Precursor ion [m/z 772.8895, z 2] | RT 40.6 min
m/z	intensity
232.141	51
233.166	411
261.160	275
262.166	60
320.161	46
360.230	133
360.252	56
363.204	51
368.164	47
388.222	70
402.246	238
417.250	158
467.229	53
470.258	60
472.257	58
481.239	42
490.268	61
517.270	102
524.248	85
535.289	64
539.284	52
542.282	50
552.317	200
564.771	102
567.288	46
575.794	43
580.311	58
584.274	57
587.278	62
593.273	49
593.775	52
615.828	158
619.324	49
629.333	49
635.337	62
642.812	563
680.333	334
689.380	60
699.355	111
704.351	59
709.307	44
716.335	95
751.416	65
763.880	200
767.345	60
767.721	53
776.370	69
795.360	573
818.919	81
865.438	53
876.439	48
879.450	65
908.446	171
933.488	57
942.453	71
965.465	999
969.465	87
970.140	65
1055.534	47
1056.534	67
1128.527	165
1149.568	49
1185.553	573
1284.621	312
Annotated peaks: y2 +GR at 232.141, y4 +GL at 402.246, y5 +D at 517.270, y6 +Y at 680.333, y7 +D at 795.360, y8 +L at 908.446, y9 +G at 965.465, y10 +Y at 1128.527, y10^2+ at 564.771, y11 +G at 1185.553, y11^2+ at 593.273, y12 +V at 1284.621, y12^2+ at 642.812, y13^2+ +I at 699.355, b2 +FI at 261.160, b3 +V at 360.230, b4 +G at 417.250, b5 +Y at 580.311, b8 +GLD at 865.438, y11-18^2+ at 584.274, b6-18 at 619.324, a2 at 233.166, a5 at 552.317, prec-18^2+ at 763.880, internal-VGY at 320.161, y11^2+ isotope at 593.775
Best candidate: FIVGYGLDYDGLGR
Conf.: 0.99
Next best: -
Calculated monoisotopic mass: 1543.7671 Da; Share of listed intensity explained: 72%; Order taken from the database: G11-L12, G13-R14

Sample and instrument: Organism of origin: Flavobacterium sp. F52. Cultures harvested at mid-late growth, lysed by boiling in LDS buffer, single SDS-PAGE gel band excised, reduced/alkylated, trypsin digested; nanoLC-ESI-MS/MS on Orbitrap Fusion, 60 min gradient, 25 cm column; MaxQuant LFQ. Conditions of this sample: material: whole cells; medium: minimal A medium with glucose. Cleaved with trypsin. Acquisition was done on Orbitrap Fusion.